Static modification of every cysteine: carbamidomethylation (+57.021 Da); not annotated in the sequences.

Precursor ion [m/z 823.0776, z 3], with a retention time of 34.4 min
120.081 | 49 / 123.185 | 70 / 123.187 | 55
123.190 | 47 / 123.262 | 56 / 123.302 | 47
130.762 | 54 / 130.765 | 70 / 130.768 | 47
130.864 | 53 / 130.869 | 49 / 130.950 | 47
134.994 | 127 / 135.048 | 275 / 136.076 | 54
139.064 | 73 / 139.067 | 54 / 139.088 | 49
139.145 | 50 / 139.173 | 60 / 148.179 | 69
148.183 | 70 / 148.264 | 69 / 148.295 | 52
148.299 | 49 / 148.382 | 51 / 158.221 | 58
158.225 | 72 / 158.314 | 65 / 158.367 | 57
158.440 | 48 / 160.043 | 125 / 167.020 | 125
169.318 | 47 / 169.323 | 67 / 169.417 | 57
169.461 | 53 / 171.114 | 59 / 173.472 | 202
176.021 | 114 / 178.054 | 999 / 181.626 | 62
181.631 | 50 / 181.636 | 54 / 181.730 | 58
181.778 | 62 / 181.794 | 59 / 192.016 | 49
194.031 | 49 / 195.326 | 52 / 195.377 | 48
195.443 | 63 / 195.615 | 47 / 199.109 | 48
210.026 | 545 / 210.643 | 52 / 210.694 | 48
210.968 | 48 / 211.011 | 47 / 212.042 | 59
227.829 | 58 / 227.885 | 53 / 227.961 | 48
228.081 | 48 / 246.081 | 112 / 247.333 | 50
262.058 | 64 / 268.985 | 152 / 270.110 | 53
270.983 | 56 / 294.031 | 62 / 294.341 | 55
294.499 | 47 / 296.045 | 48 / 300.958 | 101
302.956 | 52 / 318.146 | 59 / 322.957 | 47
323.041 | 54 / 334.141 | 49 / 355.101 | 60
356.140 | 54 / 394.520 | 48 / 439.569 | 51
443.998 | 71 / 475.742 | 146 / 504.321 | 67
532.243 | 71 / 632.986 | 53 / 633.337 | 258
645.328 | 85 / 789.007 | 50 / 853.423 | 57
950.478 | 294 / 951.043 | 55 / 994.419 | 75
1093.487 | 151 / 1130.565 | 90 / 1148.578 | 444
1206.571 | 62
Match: EGFIDPGDYVIIPTPGYPPYTR
Posterior probability: 90%
Could also be: none in contention
PTMs: none | Chemical formula: C117H167N25O34 | Precursor error: +0.1 ppm | Intensity explained: 19% | Bond coverage: 8 of 21 | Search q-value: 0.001 | Precursor neutral mass: 2466.211 Da | Order taken from the database: E1-F3, I4-Y9, P13-T14, G16-Y17, P18-R22
Fragment matches:
633.337 → y5
853.423 → y7
950.478 → y8
475.742 → y8(2+)
1148.578 → y10
334.141 → b3
994.419 → b9
1093.487 → b10
1206.571 → b11
1130.565 → y10-H2O
120.081 → immonium F
136.076 → immonium Y

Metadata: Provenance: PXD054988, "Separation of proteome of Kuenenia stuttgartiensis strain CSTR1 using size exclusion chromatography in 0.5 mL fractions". Taxon: Candidatus Kuenenia stuttgartensis. Sample conditions: run type: fraction series; strain: CSTR1; material: cell extract; extract: size exclusion fraction F17 (0.5 mL); fraction: F17. Digestion protease: trypsin. Instrument: Orbitrap Fusion; fragmentation: HCD.